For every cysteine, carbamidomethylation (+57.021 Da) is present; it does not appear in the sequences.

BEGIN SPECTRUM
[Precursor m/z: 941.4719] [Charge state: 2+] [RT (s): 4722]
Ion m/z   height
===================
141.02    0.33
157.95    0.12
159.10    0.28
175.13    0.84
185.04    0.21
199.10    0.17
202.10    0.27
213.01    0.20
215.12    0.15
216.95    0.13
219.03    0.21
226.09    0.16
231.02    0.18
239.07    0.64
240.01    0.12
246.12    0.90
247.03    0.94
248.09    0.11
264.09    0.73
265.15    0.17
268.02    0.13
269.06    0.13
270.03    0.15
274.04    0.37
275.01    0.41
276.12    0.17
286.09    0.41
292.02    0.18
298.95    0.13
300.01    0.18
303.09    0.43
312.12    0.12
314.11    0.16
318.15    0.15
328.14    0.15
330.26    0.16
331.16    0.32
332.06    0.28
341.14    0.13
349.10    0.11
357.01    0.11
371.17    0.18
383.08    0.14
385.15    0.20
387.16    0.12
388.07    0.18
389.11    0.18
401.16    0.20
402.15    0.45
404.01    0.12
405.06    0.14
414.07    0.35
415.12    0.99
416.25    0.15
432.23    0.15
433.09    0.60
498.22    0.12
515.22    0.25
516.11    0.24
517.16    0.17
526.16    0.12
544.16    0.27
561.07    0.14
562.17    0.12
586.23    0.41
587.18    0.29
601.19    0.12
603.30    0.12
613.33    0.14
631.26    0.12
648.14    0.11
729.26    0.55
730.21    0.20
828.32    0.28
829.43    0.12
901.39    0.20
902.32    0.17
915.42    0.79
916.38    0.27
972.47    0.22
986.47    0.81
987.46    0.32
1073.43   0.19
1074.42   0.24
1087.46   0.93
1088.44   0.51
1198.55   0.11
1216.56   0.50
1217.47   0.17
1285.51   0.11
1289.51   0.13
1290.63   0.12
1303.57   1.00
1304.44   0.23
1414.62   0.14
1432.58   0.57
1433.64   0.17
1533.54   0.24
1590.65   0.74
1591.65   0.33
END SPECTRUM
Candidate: QYGTESQ(+0.98)TASIEALVQR - 0.95
Modifications: deamidation on Q7
Theoretical neutral mass: 1880.9116 Da
Matched intensity: 50%
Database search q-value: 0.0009
Source protein: Putative major head protein (ORF122, F1D1E5)
Residues: 100-116
Fragment ions: {"y1-NH3": 157.95, "y1": 175.13, "a2": 264.09, "b2-H2O": 274.04, "b2-NH3": 275.01, "y2-NH3": 286.09, "b2": 292.02, "y2": 303.09, "b3": 349.10, "y3-NH3": 385.15, "y3": 402.15, "b4-NH3": 433.09, "y4-NH3": 498.22, "y4": 515.22, "b5-H2O": 561.07, "y5": 586.23, "b6-H2O": 648.14, "y7": 828.32, "y7 13C": 829.43, "y8": 915.42, "y8 13C": 916.38, "y9": 986.47, "y9 13C": 987.46, "y10": 1087.46, "y10 13C": 1088.44, "y11-H2O": 1198.55, "y11": 1216.56, "y11 13C": 1217.47, "y12": 1303.57, "y12 13C": 1304.44, "y13-H2O": 1414.62, "y13": 1432.58, "y13 13C": 1433.64, "y14": 1533.54, "y15": 1590.65, "y15 13C": 1591.65}

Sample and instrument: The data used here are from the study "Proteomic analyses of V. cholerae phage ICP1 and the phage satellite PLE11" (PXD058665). Species in the dataset: Vibrio cholerae O1 biovar El Tor str. N16961 and Vibrio phage ICP1_2006_E. The sample: strain: ICP1_2006_Dha_E deltaCRISPR deltacas2-3; material: purified ICP1 virions; genotype: PLE-negative host; treatment: infection with ICP1_2006_Dha_E deltaCRISPR deltacas2-3 at MOI 2.5. Digestion of the proteins employed trypsin. The peptide ions were fragmented by HCD; the mass spectrometer was Orbitrap Fusion Lumos. Fragment tolerance: 0.5 m/z.